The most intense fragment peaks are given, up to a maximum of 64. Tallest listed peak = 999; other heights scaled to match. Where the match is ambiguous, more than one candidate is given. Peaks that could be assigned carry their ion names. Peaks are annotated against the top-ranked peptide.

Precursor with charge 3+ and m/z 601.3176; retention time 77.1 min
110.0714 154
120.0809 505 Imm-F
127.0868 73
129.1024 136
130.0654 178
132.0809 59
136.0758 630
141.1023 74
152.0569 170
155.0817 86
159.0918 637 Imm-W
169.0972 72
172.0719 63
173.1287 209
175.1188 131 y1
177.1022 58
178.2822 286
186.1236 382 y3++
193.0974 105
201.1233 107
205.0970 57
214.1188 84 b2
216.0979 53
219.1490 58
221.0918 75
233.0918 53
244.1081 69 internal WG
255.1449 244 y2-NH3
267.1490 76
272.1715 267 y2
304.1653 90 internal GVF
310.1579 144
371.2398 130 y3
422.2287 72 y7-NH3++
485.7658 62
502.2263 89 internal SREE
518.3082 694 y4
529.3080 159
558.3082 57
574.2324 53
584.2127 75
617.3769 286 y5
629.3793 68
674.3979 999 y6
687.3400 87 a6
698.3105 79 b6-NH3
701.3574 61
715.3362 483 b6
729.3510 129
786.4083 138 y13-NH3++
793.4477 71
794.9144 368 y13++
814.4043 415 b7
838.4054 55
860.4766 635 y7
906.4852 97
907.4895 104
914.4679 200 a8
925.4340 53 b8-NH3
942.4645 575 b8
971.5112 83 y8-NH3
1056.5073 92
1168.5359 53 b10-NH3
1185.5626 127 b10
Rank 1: NVSREEVQWGVFVPR
Chance of being right: 0.99
Molecular formula: C81H124N24O23
Monoisotopic mass: 1800.9271 Da
Share of listed intensity explained: 66%
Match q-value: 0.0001
Taxon: Mus musculus
Order not fixed by the main ion series: N1-V2, S3-E6

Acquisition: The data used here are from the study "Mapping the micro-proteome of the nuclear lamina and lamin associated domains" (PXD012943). The sample was obtained from Mus musculus. The proteins were cleaved with trypsin. Which instrument and fragmentation? LTQ Orbitrap and HCD.